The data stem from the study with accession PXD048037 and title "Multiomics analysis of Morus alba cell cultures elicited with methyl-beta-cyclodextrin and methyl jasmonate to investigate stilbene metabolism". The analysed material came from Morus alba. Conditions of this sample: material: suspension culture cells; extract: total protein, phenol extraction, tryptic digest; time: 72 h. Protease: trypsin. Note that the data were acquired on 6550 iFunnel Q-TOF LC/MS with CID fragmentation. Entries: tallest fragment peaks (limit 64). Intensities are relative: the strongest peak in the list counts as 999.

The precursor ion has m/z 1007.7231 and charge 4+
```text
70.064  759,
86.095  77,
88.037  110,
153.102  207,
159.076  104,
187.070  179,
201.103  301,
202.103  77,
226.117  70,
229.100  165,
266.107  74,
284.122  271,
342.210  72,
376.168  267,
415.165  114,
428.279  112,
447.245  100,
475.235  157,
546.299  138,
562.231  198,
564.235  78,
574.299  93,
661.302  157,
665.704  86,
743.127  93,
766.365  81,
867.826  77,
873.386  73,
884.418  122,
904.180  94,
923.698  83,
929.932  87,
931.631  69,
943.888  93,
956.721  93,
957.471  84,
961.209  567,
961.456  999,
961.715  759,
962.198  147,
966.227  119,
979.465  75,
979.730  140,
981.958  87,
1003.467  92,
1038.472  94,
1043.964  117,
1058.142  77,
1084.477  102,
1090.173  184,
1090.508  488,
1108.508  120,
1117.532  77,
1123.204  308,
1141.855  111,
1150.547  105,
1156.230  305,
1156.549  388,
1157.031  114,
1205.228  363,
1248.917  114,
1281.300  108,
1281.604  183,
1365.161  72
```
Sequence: DAPMFVVGVNEHEYKPELDIVSNASC(+57.02)TTNC(+57.02)LAPLAK, carrying a potassium ion in place of a proton (+37.956 Da) at an undetermined site
Probability: 40%
Neutral mass: 4026.863 Da
Peak identities:
```text
70.064  759 (immonium P),
86.095  77 (immonium L/I),
88.037  110 (?),
153.102  207 (?),
159.076  104 (a2),
187.070  179 (b2),
201.103  301 (?),
202.103  77 (?),
226.117  70 (?),
229.100  165 (?),
266.107  74 (?),
284.122  271 (b3),
342.210  72 (?),
376.168  267 (int PMF),
415.165  114 (b4),
428.279  112 (y4),
447.245  100 (?),
475.235  157 (int PMFV),
546.299  138 (?),
562.231  198 (b5),
564.235  78 (?),
574.299  93 (?),
661.302  157 (b6),
665.704  86 (?),
743.127  93 (?),
766.365  81 (?),
867.826  77 (?),
873.386  73 (?),
884.418  122 (?),
904.180  94 (?),
923.698  83 (?),
929.932  87 (?),
931.631  69 (?),
943.888  93 (?),
956.721  93 (?),
957.471  84 (?),
961.209  567 (y34^4+),
961.456  999 (y34^4+ iso1),
961.715  759 (y34^4+ iso2),
962.198  147 (?),
966.227  119 (?),
979.465  75 (?),
979.730  140 (?),
981.958  87 (?),
1003.467  92 (precursor-NH3^4+),
1038.472  94 (b18-H2O^2+),
1043.964  117 (?),
1058.142  77 (?),
1084.477  102 (?),
1090.173  184 (y29^3+),
1090.508  488 (y29^3+ iso1),
1108.508  120 (?),
1117.532  77 (?),
1123.204  308 (y30^3+),
1141.855  111 (?),
1150.547  105 (?),
1156.230  305 (y31^3+),
1156.549  388 (y21^2+),
1157.031  114 (?),
1205.228  363 (y32^3+),
1248.917  114 (y33^3+),
1281.300  108 (?),
1281.604  183 (?),
1365.161  72 (?)
```